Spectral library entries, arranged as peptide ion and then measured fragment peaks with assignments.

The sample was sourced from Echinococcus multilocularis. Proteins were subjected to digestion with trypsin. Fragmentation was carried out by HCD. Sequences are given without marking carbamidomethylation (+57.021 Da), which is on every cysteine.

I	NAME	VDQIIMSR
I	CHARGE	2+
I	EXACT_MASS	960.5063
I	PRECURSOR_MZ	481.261
Mass & rel_int & ion \\
70.0659 & 16 &  \\
72.0815 & 100 & V immonium \\
84.0452 & 23 & Q-NH3 immonium \\
84.0814 & 16 &  \\
86.0971 & 50 & L/I immonium \\
101.0714 & 33 & Q immonium \\
102.0555 & 10 &  \\
104.0533 & 8 & M immonium \\
110.0719 & 18 &  \\
119.0494 & 4 &  \\
120.0809 & 16 &  \\
129.1024 & 30 &  \\
130.0499 & 8 &  \\
136.0757 & 67 &  \\
147.0768 & 6 &  \\
147.1125 & 6 &  \\
148.0603 & 4 &  \\
155.1178 & 11 &  \\
157.1337 & 7 &  \\
158.0923 & 3 & y1-NH3 \\
159.0921 & 6 &  \\
169.0972 & 7 &  \\
175.1193 & 23 & y1 \\
178.0859 & 5 &  \\
183.1502 & 11 &  \\
185.1647 & 20 &  \\
187.1069 & 9 & a2 \\
196.1449 & 3 &  \\
197.1293 & 6 &  \\
200.1396 & 3 &  \\
203.1212 & 5 &  \\
211.1438 & 5 &  \\
213.1588 & 5 &  \\
214.1553 & 6 &  \\
215.1031 & 13 & b2 \\
215.8386 & 21 &  \\
217.0806 & 3 &  \\
223.1078 & 10 &  \\
233.0927 & 4 &  \\
234.1445 & 3 &  \\
240.1346 & 3 &  \\
244.0930 & 10 & int. DQ \\
244.1657 & 3 &  \\
245.1265 & 4 & y2-NH3 \\
260.1420 & 3 &  \\
262.1515 & 7 & y2 \\
302.6407 & 10 &  \\
343.1602 & 14 & b3 \\
357.1765 & 3 & int. DQI \\
358.1979 & 6 &  \\
365.2078 & 7 & y6-H2O++ \\
389.1868 & 4 &  \\
393.1898 & 18 & y3 \\
434.2062 & 3 &  \\
451.2306 & 6 &  \\
506.2755 & 36 & y4 \\
582.2675 & 9 &  \\
619.3569 & 17 & y5 \\
711.3114 & 8 &  \\
730.3855 & 6 & y6-NH3 \\
747.4221 & 10 & y6 \\
748.3564 & 5 &  \\
798.3433 & 11 &  \\
862.4467 & 10 & y7 \\
END
Probability: 99%

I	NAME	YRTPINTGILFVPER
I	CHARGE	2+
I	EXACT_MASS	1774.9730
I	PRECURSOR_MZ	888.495
Mass & rel_int & ion \\
129.1026 & 20 &  \\
136.0758 & 30 & Y immonium \\
143.1178 & 12 & int. GI-CO \\
147.1130 & 6 &  \\
171.1127 & 14 & int. GI \\
175.1190 & 100 & y1 \\
183.1493 & 10 &  \\
185.1649 & 14 &  \\
199.1067 & 7 & int. TP \\
213.1600 & 29 &  \\
227.1022 & 12 & int. PE \\
228.1345 & 13 & int. IN \\
242.1499 & 8 &  \\
244.1288 & 8 &  \\
261.0902 & 7 &  \\
261.1222 & 6 &  \\
287.1349 & 7 & y2-NH3 \\
302.6383 & 22 &  \\
303.1451 & 60 & b2-NH3 \\
304.1569 & 7 & y2 \\
312.2284 & 9 &  \\
320.1717 & 32 & b2 \\
365.1877 & 7 &  \\
366.1808 & 6 &  \\
384.1881 & 56 & y3-NH3 \\
393.2255 & 13 & a3 \\
401.2151 & 45 & y3 \\
404.1926 & 7 & b3-NH3 \\
421.2186 & 18 & b3 \\
483.2564 & 8 & y4-NH3 \\
500.2838 & 12 & y4 \\
508.7796 & 7 & b9++ \\
565.3120 & 13 & b10++ \\
592.7905 & 15 &  \\
593.3044 & 17 &  \\
647.3492 & 12 & y5 \\
760.4326 & 13 & y6 \\
866.4792 & 52 &  \\
869.4022 & 10 &  \\
870.4292 & 7 &  \\
879.4901 & 33 & prec-H2O++ \\
903.4658 & 12 & b8 \\
930.5497 & 18 & y8 \\
931.5402 & 6 &  \\
1006.4644 & 10 &  \\
1016.5512 & 16 & b9 \\
1031.5804 & 8 & y9 \\
1087.5197 & 19 &  \\
1128.5880 & 6 & y10-NH3 \\
1129.6302 & 16 & b10 \\
1145.6410 & 21 & y10 \\
1184.5684 & 47 &  \\
1193.5769 & 7 &  \\
1194.5906 & 10 &  \\
1276.7064 & 16 & b11 \\
1347.7795 & 24 & a12 \\
1354.5999 & 6 &  \\
1355.7749 & 48 & y12 \\
1357.7516 & 7 & b12-H2O \\
1375.7656 & 27 & b12 \\
1412.7699 & 7 &  \\
1456.8157 & 26 & y13 \\
1573.8770 & 7 & a14 \\
1601.8612 & 20 & b14 \\
END
Probability: 99%

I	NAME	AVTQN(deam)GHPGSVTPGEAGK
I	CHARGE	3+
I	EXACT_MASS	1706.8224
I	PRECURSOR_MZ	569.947
Mass & rel_int & ion \\
119.0817 & 10 &  \\
120.0809 & 8 &  \\
129.0658 & 8 &  \\
129.1022 & 67 & y1-H2O \\
130.0864 & 18 & y1-NH3 \\
133.0430 & 8 &  \\
133.0606 & 20 &  \\
136.0754 & 28 &  \\
141.1020 & 16 &  \\
143.1177 & 100 & a2 \\
147.1126 & 29 & y1 \\
155.0808 & 14 &  \\
159.1124 & 9 &  \\
169.0970 & 16 &  \\
171.1124 & 32 & b2 \\
175.1189 & 19 &  \\
185.0918 & 11 &  \\
186.1237 & 7 & y2-H2O \\
187.0718 & 8 &  \\
187.1081 & 8 & y2-NH3 \\
198.1233 & 7 &  \\
201.1237 & 11 &  \\
204.1334 & 20 & y2 \\
215.1388 & 7 &  \\
220.0930 & 8 &  \\
226.1183 & 38 &  \\
230.1136 & 8 &  \\
256.1289 & 9 & int. TPG \\
275.1706 & 24 & y3 \\
284.1257 & 7 & int. PGE \\
295.1411 & 8 &  \\
302.6257 & 8 &  \\
302.6678 & 12 &  \\
310.1138 & 10 & int. N(deam)GH \\
329.6802 & 12 &  \\
429.6879 & 8 &  \\
442.2341 & 22 &  \\
500.2562 & 9 & y11++ \\
505.2763 & 14 &  \\
511.2249 & 14 &  \\
518.7472 & 17 &  \\
527.2907 & 24 &  \\
533.2936 & 15 &  \\
539.2202 & 18 &  \\
542.2982 & 19 &  \\
558.2870 & 54 & y6 \\
561.2963 & 10 &  \\
635.3110 & 7 &  \\
636.3116 & 10 &  \\
654.8101 & 10 & y14++ \\
658.3524 & 78 &  \\
659.3441 & 26 &  \\
710.3301 & 16 & y15-NH3++ \\
729.3364 & 7 &  \\
769.3713 & 17 & y16++ \\
769.8550 & 8 &  \\
776.3832 & 11 &  \\
786.4052 & 7 &  \\
845.4333 & 8 & y9 \\
883.4577 & 21 &  \\
902.4592 & 7 & y10 \\
970.4965 & 14 &  \\
981.4780 & 8 &  \\
999.5094 & 47 & y11 \\
END
Probability: 95%

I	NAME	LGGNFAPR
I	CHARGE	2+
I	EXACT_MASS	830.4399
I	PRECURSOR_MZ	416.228
Mass & rel_int & ion \\
69.0707 & 2 &  \\
70.0659 & 7 & P immonium \\
72.0816 & 10 &  \\
74.0608 & 3 &  \\
84.0451 & 4 &  \\
84.0815 & 10 &  \\
86.0971 & 100 & L/I immonium \\
87.0560 & 2 & N immonium \\
101.0715 & 3 &  \\
102.0556 & 2 &  \\
104.0530 & 3 &  \\
110.0717 & 8 &  \\
112.0874 & 2 & R-NH3 immonium \\
115.0869 & 2 &  \\
120.0811 & 5 & F immonium \\
129.1026 & 7 &  \\
130.0866 & 4 &  \\
136.0761 & 4 &  \\
143.1186 & 3 & a2 \\
146.0634 & 1 &  \\
147.1130 & 4 &  \\
157.1336 & 14 &  \\
158.0926 & 2 & y1-NH3 \\
171.0770 & 2 &  \\
171.1130 & 6 & b2 \\
172.0720 & 1 & int. GN \\
173.1289 & 4 &  \\
175.1193 & 9 & y1 \\
183.1132 & 1 &  \\
185.1282 & 4 &  \\
199.1806 & 6 &  \\
201.1231 & 1 &  \\
215.1389 & 1 &  \\
228.1350 & 2 & b3 \\
229.0930 & 1 & int. GGN \\
242.1492 & 1 &  \\
243.1091 & 1 &  \\
248.1601 & 2 &  \\
255.1450 & 5 & y2-NH3 \\
260.1985 & 1 &  \\
272.1715 & 6 & y2 \\
294.6287 & 1 &  \\
295.1242 & 1 &  \\
302.6574 & 5 &  \\
343.2090 & 6 & y3 \\
434.2185 & 4 &  \\
490.2783 & 5 & y4 \\
515.2159 & 1 &  \\
549.2479 & 3 &  \\
586.3311 & 1 &  \\
587.3263 & 1 &  \\
604.3320 & 2 &  \\
648.3157 & 6 &  \\
661.3454 & 3 & y6 \\
718.3628 & 8 & y7 \\
END
Probability: 99%